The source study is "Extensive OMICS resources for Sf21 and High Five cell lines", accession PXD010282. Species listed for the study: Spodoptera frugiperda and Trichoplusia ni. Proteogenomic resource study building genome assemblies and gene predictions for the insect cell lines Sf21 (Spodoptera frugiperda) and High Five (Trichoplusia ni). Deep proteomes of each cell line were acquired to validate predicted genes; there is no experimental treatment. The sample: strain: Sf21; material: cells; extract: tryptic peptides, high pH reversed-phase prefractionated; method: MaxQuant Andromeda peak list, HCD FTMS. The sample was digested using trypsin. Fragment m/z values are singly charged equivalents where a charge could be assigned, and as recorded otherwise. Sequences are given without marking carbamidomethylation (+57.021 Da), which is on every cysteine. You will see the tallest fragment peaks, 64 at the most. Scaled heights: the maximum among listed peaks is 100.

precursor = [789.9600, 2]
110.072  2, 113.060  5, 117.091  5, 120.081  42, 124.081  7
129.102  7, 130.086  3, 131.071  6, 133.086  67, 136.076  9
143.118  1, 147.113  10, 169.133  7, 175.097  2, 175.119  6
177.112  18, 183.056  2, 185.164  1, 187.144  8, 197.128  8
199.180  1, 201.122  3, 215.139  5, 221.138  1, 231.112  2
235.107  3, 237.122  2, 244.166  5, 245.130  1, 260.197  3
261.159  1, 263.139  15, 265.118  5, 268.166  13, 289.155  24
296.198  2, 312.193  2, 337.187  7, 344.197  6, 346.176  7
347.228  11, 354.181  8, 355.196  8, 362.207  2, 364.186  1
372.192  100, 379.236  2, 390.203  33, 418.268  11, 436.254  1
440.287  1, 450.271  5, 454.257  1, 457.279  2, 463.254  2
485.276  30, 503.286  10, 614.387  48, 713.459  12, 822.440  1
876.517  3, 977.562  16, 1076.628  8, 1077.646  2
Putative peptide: [Formyl]-LFTLVTYVPVASIK (prob. 0.90)
Calculated monoisotopic mass: 1577.9069 Da; Intensity explained: 73%; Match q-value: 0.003; Observed mass: 1577.905 Da; Residues the ladder does not order: L1-F2, P9-V10
Labelled peaks: 120.081 -> Imm-F | 129.102 -> y(1)-H2O | 130.086 -> y(1)-NH3 | 136.076 -> Imm-Y | 147.113 -> y(1) | 169.133 -> internal-VP-CO | 187.144 -> internal-TL-CO | 197.128 -> internal-VP | 201.122 -> internal-VT | 215.139 -> internal-TL | 237.122 -> internal-TY-CO | 260.197 -> y(2) | 261.159 -> a(2) | 263.139 -> internal-YV | 265.118 -> internal-TY | 268.166 -> internal-PVA | 289.155 -> b(2) | 296.198 -> internal-VPV | 346.176 -> internal-VTY-H2O | 347.228 -> y(3) | 355.196 -> internal-PVAS | 362.207 -> a(3) | 364.186 -> internal-VTY | 372.192 -> b(3)-H2O | 390.203 -> b(3) | 418.268 -> y(4) | 463.254 -> internal-VTYV | 485.276 -> b(4)-H2O | 503.286 -> b(4) | 614.387 -> y(6) | 713.459 -> y(7) | 876.517 -> y(8) | 977.562 -> y(9) | 1076.628 -> y(10)